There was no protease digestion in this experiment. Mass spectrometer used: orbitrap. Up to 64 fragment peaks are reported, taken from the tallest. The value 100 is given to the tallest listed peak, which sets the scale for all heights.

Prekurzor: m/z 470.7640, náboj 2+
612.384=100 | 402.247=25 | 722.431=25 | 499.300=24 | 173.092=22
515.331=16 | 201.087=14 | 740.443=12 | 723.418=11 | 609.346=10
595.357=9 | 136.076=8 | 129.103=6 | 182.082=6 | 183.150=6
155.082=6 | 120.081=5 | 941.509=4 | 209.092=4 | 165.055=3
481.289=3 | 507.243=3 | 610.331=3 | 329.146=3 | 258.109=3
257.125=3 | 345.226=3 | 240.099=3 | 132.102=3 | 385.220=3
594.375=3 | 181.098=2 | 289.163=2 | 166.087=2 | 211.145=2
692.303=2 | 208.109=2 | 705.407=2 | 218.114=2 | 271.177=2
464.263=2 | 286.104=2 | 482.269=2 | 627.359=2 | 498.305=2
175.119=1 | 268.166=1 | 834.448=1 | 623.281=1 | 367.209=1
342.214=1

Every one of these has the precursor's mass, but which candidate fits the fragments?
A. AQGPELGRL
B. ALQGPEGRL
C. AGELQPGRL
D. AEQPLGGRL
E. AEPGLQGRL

D, sequence AEQPLGGRL.

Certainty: firm, 99%
Ion assignments: 132.102 is y1+, 173.092 is a2+, 183.150 is int. PL-CO, 201.087 is b2+, 211.145 is int. PL, 240.099 is int. EQ-H2O, 258.109 is int. EQ, 268.166 is int. PLG, 271.177 is y2-NH3+, 329.146 is b3+, 345.226 is y3+, 385.220 is y4-NH3+, 402.247 is y4+, 481.289 is int. PLGGR, 498.305 is y5-NH3+, 515.331 is y5+, 595.357 is y6-NH3+, 612.384 is y6+, 723.418 is y7-NH3+, 740.443 is y7+